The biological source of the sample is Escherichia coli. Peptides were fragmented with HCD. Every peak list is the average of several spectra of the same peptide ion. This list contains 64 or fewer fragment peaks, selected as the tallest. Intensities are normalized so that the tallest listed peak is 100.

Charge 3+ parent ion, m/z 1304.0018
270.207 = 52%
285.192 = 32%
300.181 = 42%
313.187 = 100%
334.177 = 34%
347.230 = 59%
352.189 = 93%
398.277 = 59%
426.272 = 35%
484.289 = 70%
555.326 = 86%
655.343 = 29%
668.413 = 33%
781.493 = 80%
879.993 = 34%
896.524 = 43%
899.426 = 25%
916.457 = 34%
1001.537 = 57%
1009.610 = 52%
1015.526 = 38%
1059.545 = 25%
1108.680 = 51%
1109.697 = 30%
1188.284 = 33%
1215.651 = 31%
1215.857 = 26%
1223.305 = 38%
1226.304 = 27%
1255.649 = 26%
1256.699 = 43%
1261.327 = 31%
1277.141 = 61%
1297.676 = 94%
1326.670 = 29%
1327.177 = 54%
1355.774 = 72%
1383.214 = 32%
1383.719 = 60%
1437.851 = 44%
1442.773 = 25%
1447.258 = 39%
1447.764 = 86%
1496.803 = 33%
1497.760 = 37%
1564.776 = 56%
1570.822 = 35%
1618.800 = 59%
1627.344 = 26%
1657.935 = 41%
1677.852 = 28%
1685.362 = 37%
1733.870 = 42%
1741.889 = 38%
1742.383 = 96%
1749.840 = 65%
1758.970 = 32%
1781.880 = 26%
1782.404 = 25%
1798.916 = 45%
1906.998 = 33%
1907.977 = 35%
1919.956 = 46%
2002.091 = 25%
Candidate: AGIALN[Deamidated]DN[Deamidated]FVKLVSWYDNETGYSNKVLDLIAHISK
How sure: low
Close rivals: AGIALNDNFVKLVSWYDN[Deamidated]ETGYSN[Deamidated]KVLDLIAHISK [very low]; AGIALNDN[Deamidated]FVKLVSWYDN[Deamidated]ETGYSNKVLDLIAHISK [very low]
Protein: Glyceraldehyde-3-phosphate dehydrogenase A (gapA, P0A9B2) | Species: Escherichia coli
Ions assigned for the first candidate:
270.207 = 52% "unknown"
285.192 = 32% "a4"
300.181 = 42% "unknown"
313.187 = 100% "b4"
334.177 = 34% "unknown"
347.230 = 59% "y3"
352.189 = 93% "unknown"
398.277 = 59% "a5"
426.272 = 35% "b5"
484.289 = 70% "y4"
555.326 = 86% "y5"
655.343 = 29% "unknown"
668.413 = 33% "y6"
781.493 = 80% "y7"
879.993 = 34% "y16^2+"
896.524 = 43% "y8"
899.426 = 25% "unknown"
916.457 = 34% "unknown"
1001.537 = 57% "y18^2+"
1009.610 = 52% "y9"
1015.526 = 38% "unknown"
1059.545 = 25% "unknown"
1108.680 = 51% "y10"
1109.697 = 30% "y10 isotope"
1188.284 = 33% "unknown"
1215.651 = 31% "unknown"
1215.857 = 26% "unknown"
1223.305 = 38% "unknown"
1226.304 = 27% "unknown"
1255.649 = 26% "unknown"
1256.699 = 43% "unknown"
1261.327 = 31% "y33^3+"
1277.141 = 61% "y22^2+"
1297.676 = 94% "unknown"
1326.670 = 29% "y23^2+"
1327.177 = 54% "y23^2+ isotope"
1355.774 = 72% "unknown"
1383.214 = 32% "y24^2+"
1383.719 = 60% "y24^2+ isotope"
1437.851 = 44% "y13"
1442.773 = 25% "unknown"
1447.258 = 39% "y25^2+"
1447.764 = 86% "y25^2+ isotope"
1496.803 = 33% "y26^2+"
1497.760 = 37% "unknown"
1564.776 = 56% "unknown"
1570.822 = 35% "unknown"
1618.800 = 59% "unknown"
1627.344 = 26% "unknown"
1657.935 = 41% "y15"
1677.852 = 28% "unknown"
1685.362 = 37% "y29^2+"
1733.870 = 42% "y30-H2O^2+"
1741.889 = 38% "unknown"
1742.383 = 96% "unknown"
1749.840 = 65% "unknown"
1758.970 = 32% "y16"
1781.880 = 26% "unknown"
1782.404 = 25% "b32^2+"
1798.916 = 45% "unknown"
1906.998 = 33% "unknown"
1907.977 = 35% "unknown"
1919.956 = 46% "unknown"
2002.091 = 25% "y18"